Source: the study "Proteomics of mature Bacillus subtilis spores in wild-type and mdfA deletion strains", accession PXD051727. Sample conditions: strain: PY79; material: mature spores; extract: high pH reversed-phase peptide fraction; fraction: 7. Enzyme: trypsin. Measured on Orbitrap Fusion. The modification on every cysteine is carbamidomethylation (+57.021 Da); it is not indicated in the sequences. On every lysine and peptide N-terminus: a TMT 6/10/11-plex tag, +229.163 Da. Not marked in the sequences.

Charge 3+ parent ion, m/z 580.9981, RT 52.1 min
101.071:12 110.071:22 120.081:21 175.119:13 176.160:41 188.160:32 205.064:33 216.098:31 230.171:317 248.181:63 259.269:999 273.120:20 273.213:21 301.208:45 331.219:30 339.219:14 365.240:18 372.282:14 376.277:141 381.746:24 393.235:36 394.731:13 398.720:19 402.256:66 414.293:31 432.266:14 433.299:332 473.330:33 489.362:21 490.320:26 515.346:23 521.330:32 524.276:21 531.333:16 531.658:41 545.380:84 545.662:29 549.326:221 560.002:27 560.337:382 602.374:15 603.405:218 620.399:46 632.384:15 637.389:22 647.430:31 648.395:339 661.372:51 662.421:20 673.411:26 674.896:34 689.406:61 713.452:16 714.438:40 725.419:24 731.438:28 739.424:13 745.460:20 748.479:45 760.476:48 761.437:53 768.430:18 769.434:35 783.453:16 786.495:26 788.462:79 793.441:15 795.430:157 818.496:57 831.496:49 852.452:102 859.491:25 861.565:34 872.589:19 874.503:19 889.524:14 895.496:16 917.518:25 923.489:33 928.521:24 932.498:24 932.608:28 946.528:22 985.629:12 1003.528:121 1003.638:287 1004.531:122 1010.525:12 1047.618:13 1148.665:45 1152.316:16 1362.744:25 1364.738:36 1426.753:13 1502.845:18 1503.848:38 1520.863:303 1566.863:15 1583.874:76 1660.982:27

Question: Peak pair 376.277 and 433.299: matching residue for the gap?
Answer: That is a gap of 57.022, so it matches glycine (G) (residue mass 57.021).

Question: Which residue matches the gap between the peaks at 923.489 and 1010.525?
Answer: The residue matching the gap of 87.036 is serine (S), residue mass 87.032.

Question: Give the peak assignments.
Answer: imm. Q at 101.071, imm. F at 120.081, GAS internal at 216.098, whole tag at 230.171, SQG internal at 273.120, b(1) at 331.219, y(1) at 376.277, b(2) at 402.256, y(2) at 433.299, a(3) at 521.330, b(3) at 549.326, y(4) at 603.405, a(4) at 620.399, b(4) at 648.395, y(5)-NH3 at 714.438, b(5) at 795.430, y(6) at 818.496, b(6) at 852.452, b(7)-CH4SO at 859.491, a(7) at 895.496, b(7) at 923.489, b(8)-CH4SO at 946.528, b(8) at 1010.525

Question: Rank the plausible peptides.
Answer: TAFVM(+15.99)GASQGIGK (confidence 99%)

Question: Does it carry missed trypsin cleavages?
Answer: No site was missed.

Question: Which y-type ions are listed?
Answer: y1, y2, y4 and y6.

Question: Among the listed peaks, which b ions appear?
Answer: b1, b2, b3, b4, b5, b6, b7 and b8.